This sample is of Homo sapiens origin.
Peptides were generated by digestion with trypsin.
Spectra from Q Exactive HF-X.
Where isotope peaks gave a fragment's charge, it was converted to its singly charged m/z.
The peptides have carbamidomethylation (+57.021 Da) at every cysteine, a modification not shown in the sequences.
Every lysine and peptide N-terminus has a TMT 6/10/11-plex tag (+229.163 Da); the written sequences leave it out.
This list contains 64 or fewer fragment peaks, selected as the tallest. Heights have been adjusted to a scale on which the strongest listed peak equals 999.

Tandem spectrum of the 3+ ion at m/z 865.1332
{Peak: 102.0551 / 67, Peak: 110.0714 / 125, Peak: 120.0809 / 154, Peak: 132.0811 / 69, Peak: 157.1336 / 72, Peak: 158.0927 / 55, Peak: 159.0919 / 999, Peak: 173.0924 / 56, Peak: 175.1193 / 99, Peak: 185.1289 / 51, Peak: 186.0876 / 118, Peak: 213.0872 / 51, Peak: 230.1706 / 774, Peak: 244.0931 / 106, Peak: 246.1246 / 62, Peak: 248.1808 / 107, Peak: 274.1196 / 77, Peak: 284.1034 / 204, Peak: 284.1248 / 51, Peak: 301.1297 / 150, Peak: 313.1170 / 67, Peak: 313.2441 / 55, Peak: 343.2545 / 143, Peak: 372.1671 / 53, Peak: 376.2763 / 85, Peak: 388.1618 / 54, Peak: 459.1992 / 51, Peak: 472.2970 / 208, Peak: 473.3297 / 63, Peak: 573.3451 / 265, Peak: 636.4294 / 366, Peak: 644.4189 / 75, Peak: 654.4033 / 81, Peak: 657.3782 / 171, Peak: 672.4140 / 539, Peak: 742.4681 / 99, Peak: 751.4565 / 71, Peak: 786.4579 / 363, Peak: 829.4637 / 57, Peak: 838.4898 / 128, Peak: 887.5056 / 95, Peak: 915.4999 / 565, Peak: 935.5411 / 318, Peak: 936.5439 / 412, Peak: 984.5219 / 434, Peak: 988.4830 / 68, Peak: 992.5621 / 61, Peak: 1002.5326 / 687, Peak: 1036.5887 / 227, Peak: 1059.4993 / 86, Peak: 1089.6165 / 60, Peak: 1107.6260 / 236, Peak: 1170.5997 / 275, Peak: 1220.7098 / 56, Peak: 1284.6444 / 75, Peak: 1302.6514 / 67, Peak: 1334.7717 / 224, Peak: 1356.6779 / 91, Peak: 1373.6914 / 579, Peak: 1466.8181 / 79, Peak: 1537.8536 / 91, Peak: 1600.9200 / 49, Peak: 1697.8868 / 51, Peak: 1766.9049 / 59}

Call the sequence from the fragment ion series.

The uncharged mass of the precursor at m/z 865.1332 (3+) is 2592.378 Da.

Reading from the C-terminal end, the y series starts at water plus a proton (19.018):
y 636.4294: +617.4116 = a gap (residues unknown)
y 751.4565: +115.0271 = D
y 838.4898: +87.0333 = S
y 935.5411: +97.0513 = P
y 1036.5887: +101.0476 = T
y 1107.6260: +71.0373 = A
y 1220.7098: +113.0838 = L/I
The gap from the last y ion to the whole peptide (MH+) is 1372.68, which corresponds to a gap (residues unknown)

b series, read from the N-terminus, starting from a proton (1.007):
b1 343.2545: +342.2472 = L/I with the terminal +229.16
b2 472.2970: +129.0425 = E
b3 573.3451: +101.0481 = T
b4 672.4140: +99.0689 = V
b5 786.4579: +114.0439 = N
b6 915.4999: +129.0420 = E
b7 1002.5326: +87.0327 = S
b9 1302.6514: +300.1188 = possibly H + Y, or N + W (order not shown)
b10 1373.6914: +71.0400 = A

What the steps support is LETVNES{300.1188}ALATPSD{617.4116}; they leave the rest open. L is written for L/I.

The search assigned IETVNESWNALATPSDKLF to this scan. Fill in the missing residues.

The gap of 300.1188 is WN, calculated 300.122.
The gap of 617.4116 is K(tmt)LF, calculated 617.410.
The peptide's calculated mass is 2592.384 Da.

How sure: high
Fragment ions:
- 102.0551: Imm-E
- 120.0809: Imm-F
- 157.1336: internal-AL-CO
- 158.0927: internal-NA-CO
- 159.0919: Imm-W
- 173.0924: internal-AT
- 185.1289: internal-AL
- 186.0876: internal-NA
- 230.1706: tag ion
- 244.0931: internal-NE
- 246.1246: internal-SW-CO
- 274.1196: internal-SW
- 301.1297: internal-WN
- 343.2545: b1
- 372.1671: internal-WNA
- 388.1618: internal-SWN
- 459.1992: internal-SWNA
- 472.2970: b2
- 573.3451: b3
- 636.4294: y3
- 644.4189: a4
- 654.4033: b4-H2O
- 657.3782: internal-PSDK
- 672.4140: b4
- 751.4565: y4
- 786.4579: b5
- 838.4898: y5
- 887.5056: a6
- 915.4999: b6
- 935.5411: y6
- 984.5219: b7-H2O
- 1002.5326: b7
- 1036.5887: y7
- 1089.6165: y8-H2O
- 1107.6260: y8
- 1170.5997: b8-H2O
- 1220.7098: y9
- 1284.6444: b9-H2O
- 1302.6514: b9
- 1373.6914: b10